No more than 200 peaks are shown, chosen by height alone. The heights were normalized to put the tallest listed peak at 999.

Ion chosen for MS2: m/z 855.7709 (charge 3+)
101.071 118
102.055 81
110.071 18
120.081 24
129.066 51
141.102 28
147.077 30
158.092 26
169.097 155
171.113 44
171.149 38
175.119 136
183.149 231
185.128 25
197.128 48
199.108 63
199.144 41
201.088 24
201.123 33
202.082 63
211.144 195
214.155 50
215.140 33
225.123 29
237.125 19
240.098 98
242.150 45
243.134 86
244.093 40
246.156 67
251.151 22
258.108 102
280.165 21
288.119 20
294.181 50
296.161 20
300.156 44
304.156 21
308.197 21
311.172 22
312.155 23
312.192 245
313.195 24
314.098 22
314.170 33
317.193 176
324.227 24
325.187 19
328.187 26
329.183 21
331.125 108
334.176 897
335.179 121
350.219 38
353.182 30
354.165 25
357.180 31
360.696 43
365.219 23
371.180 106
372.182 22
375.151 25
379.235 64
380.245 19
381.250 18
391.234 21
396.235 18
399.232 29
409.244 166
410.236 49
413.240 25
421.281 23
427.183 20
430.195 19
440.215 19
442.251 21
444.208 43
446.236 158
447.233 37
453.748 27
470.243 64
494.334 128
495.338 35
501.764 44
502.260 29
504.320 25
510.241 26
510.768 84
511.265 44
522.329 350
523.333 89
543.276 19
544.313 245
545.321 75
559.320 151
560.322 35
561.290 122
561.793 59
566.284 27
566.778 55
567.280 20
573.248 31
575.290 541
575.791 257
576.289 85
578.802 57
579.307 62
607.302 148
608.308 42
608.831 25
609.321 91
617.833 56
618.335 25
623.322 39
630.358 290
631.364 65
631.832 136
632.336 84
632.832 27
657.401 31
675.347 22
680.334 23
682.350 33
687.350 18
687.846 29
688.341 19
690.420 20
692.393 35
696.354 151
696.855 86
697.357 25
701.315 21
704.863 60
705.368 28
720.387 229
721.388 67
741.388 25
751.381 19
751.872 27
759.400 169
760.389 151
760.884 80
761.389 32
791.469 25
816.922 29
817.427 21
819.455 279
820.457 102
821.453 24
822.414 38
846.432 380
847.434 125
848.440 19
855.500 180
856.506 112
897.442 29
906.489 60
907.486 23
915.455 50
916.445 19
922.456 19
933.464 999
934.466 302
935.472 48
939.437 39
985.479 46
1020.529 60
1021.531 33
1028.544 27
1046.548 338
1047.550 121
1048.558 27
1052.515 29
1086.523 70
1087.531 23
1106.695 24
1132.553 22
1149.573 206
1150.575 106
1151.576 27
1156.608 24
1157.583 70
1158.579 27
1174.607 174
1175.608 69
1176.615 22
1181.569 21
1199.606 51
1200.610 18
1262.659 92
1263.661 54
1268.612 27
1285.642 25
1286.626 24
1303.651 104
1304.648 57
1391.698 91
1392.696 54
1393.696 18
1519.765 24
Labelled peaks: 175.12 y1 +R, 246.16 y2 +A, 317.19 y3 +A, 446.24 y4 +E, 559.32 y5 +L, 280.17 y5^2, 630.36 y6 +A, 759.40 y7 +E, 846.43 y8 +S, 933.46 y9 +S, 1046.55 y10 +L, 1174.61 y11 +Q, 1303.65 y12 +E, 211.14 b2 +PL, 470.24 b4 +C(+57.02)V, 607.30 b5 +H, 304.16 b5^2, 720.39 b6 +L, 360.70 b6^2, 819.46 b7 +V, 906.49 b8 +S, 453.75 b8^2, 1020.53 b9 +N, 510.77 b9^2, 1149.57 b10 +E, 575.29 b10^2, 1262.66 b11 +L, 631.83 b11^2, 1391.70 b12 +E, 696.35 b12^2, 1519.77 b13 +Q, 760.39 b13^2, 816.92 b14^2 +L, 158.09 y1-NH3, 741.39 y7-H2O, 915.46 y9-H2O, 916.45 y9-NH3, 1028.54 y10-H2O, 1157.58 y11-NH3, 578.80 y11-H2O^2, 1285.64 y12-H2O, 1286.63 y12-NH3, 501.76 b9-H2O^2, 1132.55 b10-NH3, 566.28 b10-H2O^2, 566.78 b10-NH3^2, 623.32 b11-NH3^2, 687.35 b12-H2O^2, 687.85 b12-NH3^2, 751.38 b13-H2O^2, 751.87 b13-NH3^2, 183.15 a2, 442.25 a4, 579.31 a5, 692.39 a6, 185.13 internal-AL, 201.09 internal-EA, 201.12 internal-LS, 202.08 internal-SN, 214.16 internal-QL-CO, 215.14 internal-EL-CO, 225.12 internal-EL-H2O, 240.10 internal-EQ-H2O, 242.15 internal-QL, 243.13 internal-EL, 244.09 internal-NE, 251.15 internal-HL, 258.11 internal-EQ, 288.12 internal-SEA, 296.16 internal-EAL-H2O, 311.17 internal-QLS-H2O, 314.17 internal-EAL, 329.18 internal-QLS, 331.13 internal-SNE, 350.22 internal-VHL, 357.18 internal-NEL, 375.15 internal-SSEA, 430.20 internal-VSNE, 444.21 internal-SNEL, 101.07 immonium Q, 102.06 immonium E, 110.07 immonium H, 511.27 b9^2 13C, 560.32 y5 13C, 567.28 b10-NH3^2 13C, 575.79 b10^2 13C, 576.29 b10^2 13C2, 608.31 b5 13C, 631.36 y6 13C, 632.34 b11^2 13C, 632.83 b11^2 13C2, 696.86 b12^2 13C, 697.36 b12^2 13C2, 721.39 b6 13C, 760.88 b13^2 13C, 761.39 b13^2 13C2, 817.43 b14^2 13C, 820.46 b7 13C, 821.45 b7 13C2, 847.43 y8 13C, 848.44 y8 13C2, 907.49 b8 13C, 934.47 y9 13C, 935.47 y9 13C2, 1021.53 b9 13C, 1047.55 y10 13C, 1048.56 y10 13C2, 1150.58 b10 13C, 1151.58 b10 13C2, 1158.58 y11-NH3 13C, 1175.61 y11 13C, 1176.62 y11 13C2, 1263.66 b11 13C, 1304.65 y12 13C, 1392.70 b12 13C, 1393.70 b12 13C2
Top hit: PLC(+57.02)VHLVSNELEQLSSEALEAAR (near certain, 99%)
Chemical formula: C109H181N31O38S
Precursor mass error: +0.2 ppm
Backbone bonds with an ion: 20 of 22
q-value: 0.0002
Neutral mass: 2564.291 Da
Cleavage: one end was not made by the enzyme
Residues whose order the peaks leave open: P1-L2, C3-V4

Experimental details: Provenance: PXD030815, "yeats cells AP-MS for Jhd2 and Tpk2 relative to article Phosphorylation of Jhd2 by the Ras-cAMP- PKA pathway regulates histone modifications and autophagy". The biological source of the sample is Saccharomyces cerevisiae. The sample: material: affinity-purified protein complexes from cell lysate; medium: YPD rich medium; time: grown to OD600 1.0; extract: anti-FLAG or IgG bead affinity purification, on-bead trypsin digest. Digest: trypsin. Mass spectrometer Q Exactive HF, fragmentation HCD.